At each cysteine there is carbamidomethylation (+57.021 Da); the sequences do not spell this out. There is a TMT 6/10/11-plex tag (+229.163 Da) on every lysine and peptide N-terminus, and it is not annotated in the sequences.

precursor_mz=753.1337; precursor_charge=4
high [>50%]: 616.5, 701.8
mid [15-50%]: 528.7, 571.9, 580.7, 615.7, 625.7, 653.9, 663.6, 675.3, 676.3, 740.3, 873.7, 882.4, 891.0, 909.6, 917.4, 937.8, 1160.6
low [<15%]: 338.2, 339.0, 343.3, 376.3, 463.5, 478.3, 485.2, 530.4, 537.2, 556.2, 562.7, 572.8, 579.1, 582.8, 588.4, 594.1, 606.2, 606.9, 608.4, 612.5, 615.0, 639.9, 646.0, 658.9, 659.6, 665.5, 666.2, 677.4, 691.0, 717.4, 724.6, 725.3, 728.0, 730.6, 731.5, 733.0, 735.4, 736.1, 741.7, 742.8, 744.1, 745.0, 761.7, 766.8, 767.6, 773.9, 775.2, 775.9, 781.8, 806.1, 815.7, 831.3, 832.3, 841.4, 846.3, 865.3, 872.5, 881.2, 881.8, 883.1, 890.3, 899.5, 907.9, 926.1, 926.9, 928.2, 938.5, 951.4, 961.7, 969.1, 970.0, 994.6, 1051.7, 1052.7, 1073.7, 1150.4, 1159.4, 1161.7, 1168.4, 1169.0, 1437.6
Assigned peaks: 376.3 -> y(1) +K, 675.3 -> y(4) +PDS, 338.2 -> y(4)^2+, 846.3 -> y(6) +GN, 882.4 -> y(15)^2+, 969.1 -> y(17)^2+ +SS, 343.3 -> b(1) +I, 1160.6 -> b(10), 724.6 -> b(13)^2+ +SSN, 926.1 -> b(17)^2+, 608.4 -> b(4)-H2O, 580.7 -> y(9)^2+ or b(10)^2+, 676.3 -> y(4) 13C, 1161.7 -> b(10) 13C
Proposed peptide: IPSVTSGTTSSSNTMVAPTDGNPDSK
Certainty: near certain, 99%
Chemical formula: C119[13C]8H211N31[15N]2O48S | Precursor mass error: +1.4 ppm | Backbone bonds with an ion: 9 of 25 | Species: Mus musculus | Order not shown by the fragments: P2-T9, S12-N13, T14-A17, P18-D20, G21-N22, P23-S25

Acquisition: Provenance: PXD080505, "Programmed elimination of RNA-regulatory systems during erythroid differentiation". The study covers Homo sapiens and Mus musculus. Conditions of this sample: material: sorted blood reticulocytes; method: TMT multiplexed, SPS-MS3 with FAIMS; fraction: BPRP fraction 06. Proteins were digested with trypsin. Fragmentation was done with CID. Low-resolution MS/MS; allow 0.5 m/z on fragment masses.